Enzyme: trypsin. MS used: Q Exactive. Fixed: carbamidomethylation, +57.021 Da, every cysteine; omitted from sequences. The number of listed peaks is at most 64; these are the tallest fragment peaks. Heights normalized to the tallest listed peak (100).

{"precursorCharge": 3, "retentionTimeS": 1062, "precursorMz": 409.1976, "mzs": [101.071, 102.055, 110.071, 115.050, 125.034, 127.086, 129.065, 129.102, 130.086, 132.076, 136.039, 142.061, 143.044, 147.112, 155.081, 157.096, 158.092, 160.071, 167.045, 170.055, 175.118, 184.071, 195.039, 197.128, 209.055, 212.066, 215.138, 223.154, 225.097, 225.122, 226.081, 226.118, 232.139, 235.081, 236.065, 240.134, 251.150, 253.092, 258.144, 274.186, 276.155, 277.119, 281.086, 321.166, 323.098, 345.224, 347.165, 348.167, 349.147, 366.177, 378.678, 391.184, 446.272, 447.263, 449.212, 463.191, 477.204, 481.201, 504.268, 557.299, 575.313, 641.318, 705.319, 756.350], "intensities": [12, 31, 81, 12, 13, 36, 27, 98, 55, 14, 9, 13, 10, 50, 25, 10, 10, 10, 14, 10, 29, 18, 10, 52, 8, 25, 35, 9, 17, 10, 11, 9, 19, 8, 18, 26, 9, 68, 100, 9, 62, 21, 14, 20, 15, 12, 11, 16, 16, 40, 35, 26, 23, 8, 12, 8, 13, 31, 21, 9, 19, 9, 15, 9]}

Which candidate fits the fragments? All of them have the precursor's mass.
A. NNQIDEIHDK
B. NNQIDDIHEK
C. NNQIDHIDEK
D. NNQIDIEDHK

NNQIDHIDEK, candidate C. b and y ions matched in the spectrum: 5 for A, 6 for B, 8 for C and 5 for D.

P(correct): 0.99
Peak assignments: 258.14 is y2-H2O+; 129.10 is y1-H2O+; 110.07 is imm H; 276.16 is y2+; 130.09 is y1-NH3+; 147.11 is y1+; 366.18 is int IDH; 378.68 is y6++; 102.06 is imm E; 481.20 is int DHID; 391.18 is y3+; 212.07 is b2-NH3+; 504.27 is y4+; 321.17 is y5++; 101.07 is imm Q; 641.32 is y5+; 756.35 is y6+